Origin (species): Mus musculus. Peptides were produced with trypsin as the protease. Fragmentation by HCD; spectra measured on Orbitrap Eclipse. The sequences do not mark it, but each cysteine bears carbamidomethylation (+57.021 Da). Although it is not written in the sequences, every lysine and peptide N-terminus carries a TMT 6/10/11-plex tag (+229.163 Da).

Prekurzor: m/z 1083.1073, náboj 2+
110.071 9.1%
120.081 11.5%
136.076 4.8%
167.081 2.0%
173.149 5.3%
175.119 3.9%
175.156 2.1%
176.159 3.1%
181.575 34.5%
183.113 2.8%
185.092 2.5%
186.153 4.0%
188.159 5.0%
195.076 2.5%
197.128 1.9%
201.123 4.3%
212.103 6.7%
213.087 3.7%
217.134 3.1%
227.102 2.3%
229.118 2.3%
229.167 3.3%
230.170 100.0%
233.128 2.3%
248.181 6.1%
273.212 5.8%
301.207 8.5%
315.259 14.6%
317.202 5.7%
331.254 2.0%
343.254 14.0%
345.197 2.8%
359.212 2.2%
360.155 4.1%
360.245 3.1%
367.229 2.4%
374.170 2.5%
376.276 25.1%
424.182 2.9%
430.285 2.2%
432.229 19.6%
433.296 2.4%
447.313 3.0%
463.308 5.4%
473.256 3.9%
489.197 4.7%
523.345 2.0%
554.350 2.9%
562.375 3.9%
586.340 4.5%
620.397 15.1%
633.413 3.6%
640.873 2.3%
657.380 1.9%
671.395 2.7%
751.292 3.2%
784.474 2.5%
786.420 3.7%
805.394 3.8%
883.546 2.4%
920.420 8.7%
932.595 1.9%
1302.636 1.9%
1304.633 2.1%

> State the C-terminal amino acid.
Lysine (K)

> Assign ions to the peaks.
Imm-F = 120.081, whole tag = 230.170, b1 = 317.202, int. DPF = 360.155, int. PFE = 374.170, y1 = 376.276, b2 = 432.229, y2 = 463.308, int. DPFE = 489.197, y8++ = 523.345, y3 = 562.375, y4 = 633.413, b5 = 805.394, b6 = 920.420, y7 = 932.595, b10-H2O = 1302.636

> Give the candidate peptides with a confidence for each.
SDPFEDLSLSVLAVSK - 0.99

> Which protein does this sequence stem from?
Synaptojanin-1 (Synj1, Q8CHC4), residues 1327 to 1342.

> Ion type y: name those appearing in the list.
y1, y2, y3, y4, y7 and y8.

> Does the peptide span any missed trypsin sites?
None present.

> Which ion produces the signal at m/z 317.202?
Peak m/z 317.202 -> b1: the first residue (S), charge 1+.